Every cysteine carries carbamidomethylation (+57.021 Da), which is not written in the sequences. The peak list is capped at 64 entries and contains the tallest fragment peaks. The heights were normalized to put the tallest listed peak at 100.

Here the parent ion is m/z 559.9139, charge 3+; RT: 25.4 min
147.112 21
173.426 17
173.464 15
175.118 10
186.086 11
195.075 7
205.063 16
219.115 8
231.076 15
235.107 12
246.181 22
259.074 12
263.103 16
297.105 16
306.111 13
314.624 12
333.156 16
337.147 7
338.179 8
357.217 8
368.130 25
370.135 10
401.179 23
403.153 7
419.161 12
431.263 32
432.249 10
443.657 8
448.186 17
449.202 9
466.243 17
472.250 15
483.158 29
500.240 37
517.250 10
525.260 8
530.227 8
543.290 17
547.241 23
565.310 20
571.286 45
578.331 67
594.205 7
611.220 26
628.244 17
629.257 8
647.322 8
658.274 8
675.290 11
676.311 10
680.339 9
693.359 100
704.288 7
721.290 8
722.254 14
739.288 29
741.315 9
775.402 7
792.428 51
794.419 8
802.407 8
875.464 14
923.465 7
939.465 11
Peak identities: 147.112 = y1 +K | 246.181 = y2 +V | 431.263 = y4 +GQ | 578.331 = y5 +F | 693.359 = y6 +D | 792.428 = y7 +V | 939.465 = y8 +M[Oxidation] | 205.063 = b2 +M[Oxidation]G | 368.130 = b3 +Y | 483.158 = b4 +D | 611.220 = b5 +Q | 357.217 = y3-NH3 | 338.179 = y6-H2O++ | 775.402 = y7-NH3 | 875.464 = y8-CH4SO | 525.260 = y9-H2O++ | 419.161 = b4-CH4SO | 722.254 = b6-NH3 | 186.086 = internal-GQ | 235.107 = internal-DF-CO | 263.103 = internal-DF | 333.156 = internal-FGQ | 448.186 = internal-DFGQ
Best match: M[Oxidation]GYDQQM[Oxidation]VDFGQVK
How sure: almost certain
Runners-up: n/a
Formula: C71H108N18O25S2
Mass error: +1.4 ppm
Intensity explained: 50%
Bonds covered: 11 of 13
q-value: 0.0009
Residues the ladder does not order: M1-G2, G11-Q12

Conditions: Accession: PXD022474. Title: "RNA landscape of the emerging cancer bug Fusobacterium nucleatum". Derived from Fusobacterium nucleatum subsp. nucleatum ATCC 23726. Recorded for this sample: strain: ATCC 23726. Protein digestion was performed with trypsin. Fragmentation by HCD; spectra measured on Orbitrap Fusion.